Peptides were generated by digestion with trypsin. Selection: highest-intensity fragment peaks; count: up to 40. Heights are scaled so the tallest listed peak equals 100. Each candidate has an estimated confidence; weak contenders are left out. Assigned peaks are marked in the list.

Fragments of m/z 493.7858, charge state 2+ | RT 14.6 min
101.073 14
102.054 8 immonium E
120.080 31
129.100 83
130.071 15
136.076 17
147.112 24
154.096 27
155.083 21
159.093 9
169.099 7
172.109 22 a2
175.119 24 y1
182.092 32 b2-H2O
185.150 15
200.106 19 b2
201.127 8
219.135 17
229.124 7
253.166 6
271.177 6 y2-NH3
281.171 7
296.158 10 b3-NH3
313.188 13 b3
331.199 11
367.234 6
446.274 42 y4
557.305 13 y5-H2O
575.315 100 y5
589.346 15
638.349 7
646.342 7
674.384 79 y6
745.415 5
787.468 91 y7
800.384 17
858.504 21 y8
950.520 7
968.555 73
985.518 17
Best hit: QALVESAIR
Assignment confidence: 0.99
Elemental formula: C42H75N13O14 | Calculated mass: 985.5556 Da | Intensity explained: 51% | Cleavages seen: 6 of 8 | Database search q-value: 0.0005 | Neutral mass: 985.557 Da | Order not fixed by the main ion series: S6-I8